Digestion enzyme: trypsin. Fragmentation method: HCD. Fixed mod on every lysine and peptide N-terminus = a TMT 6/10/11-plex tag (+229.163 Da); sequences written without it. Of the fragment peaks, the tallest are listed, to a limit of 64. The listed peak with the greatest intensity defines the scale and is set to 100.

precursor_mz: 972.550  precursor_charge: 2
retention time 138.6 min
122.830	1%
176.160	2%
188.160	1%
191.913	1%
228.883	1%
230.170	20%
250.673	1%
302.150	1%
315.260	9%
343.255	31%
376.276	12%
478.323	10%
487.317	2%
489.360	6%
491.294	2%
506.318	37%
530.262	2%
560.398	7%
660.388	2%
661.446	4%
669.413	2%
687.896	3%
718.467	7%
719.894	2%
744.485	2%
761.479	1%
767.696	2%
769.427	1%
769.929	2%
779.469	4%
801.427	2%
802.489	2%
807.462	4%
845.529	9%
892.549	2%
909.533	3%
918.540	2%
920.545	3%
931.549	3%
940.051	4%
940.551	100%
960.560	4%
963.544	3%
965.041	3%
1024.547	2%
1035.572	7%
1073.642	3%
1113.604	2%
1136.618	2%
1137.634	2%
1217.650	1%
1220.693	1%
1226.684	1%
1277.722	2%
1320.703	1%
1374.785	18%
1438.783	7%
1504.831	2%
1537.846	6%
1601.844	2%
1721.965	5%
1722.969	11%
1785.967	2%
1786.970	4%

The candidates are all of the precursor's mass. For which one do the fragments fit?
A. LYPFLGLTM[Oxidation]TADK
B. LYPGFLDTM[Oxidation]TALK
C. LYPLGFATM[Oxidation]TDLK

The peptide is LYPGFLDTM[Oxidation]TALK (B). Matching the b and y ions to the spectrum gives 10 for A, 18 for B and 10 for C.

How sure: very high, 99%
Annotated peaks:
376.276,y1 +K
489.360,y2 +L
560.398,y3 +A
661.446,y4 +T
909.533,y6 +TM[Oxidation]
1024.547,y7 +D
1137.634,y8 +L
1438.783,y11 +PGF
719.894,y11++
1601.844,y12 +Y
801.427,y12++
343.255,b1 +L
506.318,b2 +Y
660.388,b4 +PG
807.462,b5 +F
920.545,b6 +L
1035.572,b7 +D
1136.618,b8 +T
744.485,y5-CH4SO
845.529,y6-CH4SO
960.560,y7-CH4SO
1073.642,y8-CH4SO
1374.785,y11-CH4SO
687.896,y11-CH4SO++
1537.846,y12-CH4SO
769.427,y12-CH4SO++
1320.703,b10-CH4SO
1504.831,b12-CH4SO
315.260,a1
478.323,a2
779.469,a5
892.549,a6
940.551,precursor-CH4SO++
963.544,precursor-H2O++
302.150,internal PGF
530.262,internal PGFLD
230.170,cleaved tag
769.929,y12-CH4SO++ iso1